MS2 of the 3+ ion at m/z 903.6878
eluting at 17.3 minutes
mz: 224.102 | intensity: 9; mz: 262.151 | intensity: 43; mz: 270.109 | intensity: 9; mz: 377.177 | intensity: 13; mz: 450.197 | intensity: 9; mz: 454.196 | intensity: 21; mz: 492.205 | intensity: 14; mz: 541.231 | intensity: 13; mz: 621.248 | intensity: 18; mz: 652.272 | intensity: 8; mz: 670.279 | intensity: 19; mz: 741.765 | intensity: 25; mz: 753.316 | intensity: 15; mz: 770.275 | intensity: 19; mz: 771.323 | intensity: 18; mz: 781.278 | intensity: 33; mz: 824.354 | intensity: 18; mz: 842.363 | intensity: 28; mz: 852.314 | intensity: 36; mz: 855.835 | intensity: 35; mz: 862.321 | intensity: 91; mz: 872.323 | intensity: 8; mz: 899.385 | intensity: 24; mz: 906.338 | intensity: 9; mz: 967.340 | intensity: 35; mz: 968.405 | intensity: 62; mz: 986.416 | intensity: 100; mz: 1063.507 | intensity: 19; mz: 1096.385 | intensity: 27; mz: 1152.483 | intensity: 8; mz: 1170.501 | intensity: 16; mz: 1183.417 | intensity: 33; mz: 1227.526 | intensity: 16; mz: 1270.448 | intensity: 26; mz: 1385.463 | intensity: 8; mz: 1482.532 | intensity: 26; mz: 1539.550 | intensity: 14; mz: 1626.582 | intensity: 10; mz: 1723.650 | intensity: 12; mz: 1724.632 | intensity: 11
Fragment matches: y2 +SR (262.151), y3 +D (377.177), y4 +D (492.205), y5 +E (621.248), y6 +C(+57.02) (781.278), y7 +A (852.314), y8 +D (967.340), y9 +E (1096.385), y10 +S (1183.417), y11 +S (1270.448), y12 +D (1385.463), y13 +P (1482.532), y13^2 (741.765), y14 +G (1539.550), y14^2 (770.275), y15 +S (1626.582), y16^2 +P (862.321), b5 (541.231), b6 +E (670.279), b7 +T (771.323), b8 +A (842.363), b9 +G (899.385), b9^2 (450.197), b10 +S (986.416), b12 +PS (1170.501), b13 +G (1227.526), b6-H2O (652.272), b7-H2O (753.316), b8-H2O (824.354), b10-H2O (968.405), b12-H2O (1152.483), GPD internal (270.109), PSGPD internal (454.196)
Proposed sequence: HTQSSETAGSPSGPDSSEDAC(+57.02)EDDSR (firm, 99%)
PTMs: carbamidomethylation on C21
Elemental formula: C102H157N33O52S
Theoretical neutral mass: 2708.0376 Da
Error: +1.5 ppm
Matched intensity: 89%
Observed mass: 2708.042 Da
Residues whose order the peaks leave open: H1-S5, S25-R26

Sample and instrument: The sample derives from Homo sapiens. Experimental condition: material: peripheral blood mononuclear cell nuclear extract; treatment: none (nuclear proteome); extract: nuclear extract, FASP digest; method: label-free, SAX fractionation; fraction: SAX pH 3. Ion dissociation was performed by HCD.